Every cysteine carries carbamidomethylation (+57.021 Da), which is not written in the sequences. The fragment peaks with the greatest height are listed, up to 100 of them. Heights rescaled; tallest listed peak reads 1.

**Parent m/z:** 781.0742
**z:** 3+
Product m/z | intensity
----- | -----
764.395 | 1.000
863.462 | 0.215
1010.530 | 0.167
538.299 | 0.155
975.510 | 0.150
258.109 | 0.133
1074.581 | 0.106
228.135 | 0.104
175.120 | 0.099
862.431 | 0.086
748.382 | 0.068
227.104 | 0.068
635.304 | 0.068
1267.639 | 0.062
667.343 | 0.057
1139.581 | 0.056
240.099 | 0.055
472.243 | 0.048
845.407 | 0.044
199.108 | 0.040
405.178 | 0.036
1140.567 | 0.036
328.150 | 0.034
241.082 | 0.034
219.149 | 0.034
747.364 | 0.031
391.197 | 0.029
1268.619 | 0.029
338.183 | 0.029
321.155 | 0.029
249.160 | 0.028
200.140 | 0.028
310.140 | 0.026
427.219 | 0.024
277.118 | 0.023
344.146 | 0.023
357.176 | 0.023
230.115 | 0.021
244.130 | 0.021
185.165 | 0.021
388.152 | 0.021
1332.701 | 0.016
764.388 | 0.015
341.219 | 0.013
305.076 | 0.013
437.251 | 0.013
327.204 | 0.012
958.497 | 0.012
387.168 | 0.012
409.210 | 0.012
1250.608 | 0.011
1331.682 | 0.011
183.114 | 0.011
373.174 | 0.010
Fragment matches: 175.120 is y1, 200.140 is internal LN-CO, 227.104 is b2-NH3, 228.135 is internal LN, 230.115 is internal QE-CO, 240.099 is internal QE-H2O, 244.130 is b2, 258.109 is internal QE, 277.118 is internal EF, 310.140 is internal PET-H2O, 321.155 is y2-NH3, 327.204 is internal NLV, 328.150 is internal PET, 338.183 is y2, 341.219 is internal LNL, 344.146 is internal DEV, 357.176 is internal VQE, 373.174 is b3, 387.168 is internal QEF-H2O, 391.197 is internal YLN, 405.178 is internal QEF, 427.219 is internal VPET, 437.251 is y3, 472.243 is b4, 538.299 is y4, 635.304 is b5, 667.343 is y5, 747.364 is y6-NH3, 748.382 is b6, 764.395 is y6, 845.407 is b7-NH3, 862.431 is b7, 863.462 is y7, 958.497 is b8-NH3, 975.510 is b8, 1010.530 is y8, 1074.581 is b9, 1139.581 is y9, 1250.608 is y10-NH3, 1267.639 is y10, 1331.682 is b11
Matches:
1. KDEVYLNLVQEFVPETVYR (confidence 99%)
Precursor error: +0.3 ppm
Organism: Sordaria macrospora

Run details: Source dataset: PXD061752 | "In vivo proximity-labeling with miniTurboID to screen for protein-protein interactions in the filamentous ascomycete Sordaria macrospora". Species: Sordaria macrospora. Sample conditions: material: mycelium, biotin affinity-enriched proteins; medium: Biomalt maize medium. Protease: trypsin. These spectra were measured on Q Exactive HF. The software merged each recognised isotope cluster into one peak at charge 1.